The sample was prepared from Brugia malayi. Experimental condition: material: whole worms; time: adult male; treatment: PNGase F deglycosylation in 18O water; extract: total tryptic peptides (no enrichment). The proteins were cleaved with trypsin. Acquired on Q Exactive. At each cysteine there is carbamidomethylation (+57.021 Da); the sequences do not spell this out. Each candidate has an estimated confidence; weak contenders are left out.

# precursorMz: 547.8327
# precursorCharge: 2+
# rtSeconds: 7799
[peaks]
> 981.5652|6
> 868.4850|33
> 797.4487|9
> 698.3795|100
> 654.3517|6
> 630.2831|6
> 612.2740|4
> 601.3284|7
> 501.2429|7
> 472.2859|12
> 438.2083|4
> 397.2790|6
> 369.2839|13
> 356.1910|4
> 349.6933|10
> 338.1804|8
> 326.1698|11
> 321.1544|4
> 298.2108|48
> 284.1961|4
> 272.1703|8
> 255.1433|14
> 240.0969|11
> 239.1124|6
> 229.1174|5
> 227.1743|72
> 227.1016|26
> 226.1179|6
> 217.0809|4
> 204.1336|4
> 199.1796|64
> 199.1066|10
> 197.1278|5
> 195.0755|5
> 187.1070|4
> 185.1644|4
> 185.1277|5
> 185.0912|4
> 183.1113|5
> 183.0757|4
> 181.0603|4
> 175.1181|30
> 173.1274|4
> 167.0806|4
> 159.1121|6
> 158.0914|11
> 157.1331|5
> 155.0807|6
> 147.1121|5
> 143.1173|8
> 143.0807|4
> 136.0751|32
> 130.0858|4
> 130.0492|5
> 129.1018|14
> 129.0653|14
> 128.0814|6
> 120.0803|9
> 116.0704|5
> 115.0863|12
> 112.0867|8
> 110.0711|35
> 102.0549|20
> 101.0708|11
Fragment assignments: 175.1181 y1 | 272.1703 y2 | 472.2859 y4 | 601.3284 y5 | 698.3795 y6 | 349.6933 y6++ | 797.4487 y7 | 868.4850 y8 | 981.5652 y9 | 227.1743 b2 | 298.2108 b3 | 397.2790 b4 | 158.0914 y1-NH3 | 255.1433 y2-NH3 | 356.1910 y3-NH3 | 199.1796 a2 | 369.2839 a4 | 157.1331 LA-CO internal | 185.1277 LA internal | 197.1278 VP internal | 199.1066 TP internal | 227.1016 PE internal | 229.1174 EV internal | 284.1961 LAV internal | 326.1698 VPE internal | 102.0549 imm E | 112.0867 imm R-NH3
Suggested sequence: ILAVPEVTPR [0.99]
Mods: none; Elemental formula: C50H87N13O14; Monoisotopic mass: 1093.6495 Da; Precursor error: +1.2 ppm; Bonds covered: 8 of 9; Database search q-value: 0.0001; Protein match: BMA-PAT-4 (bma-pat-4, A0A0H5S8R0); Position in protein: 238-247; Species: Brugia malayi; Neutral mass: 1093.651 Da; Residues the ladder does not order: V7-T8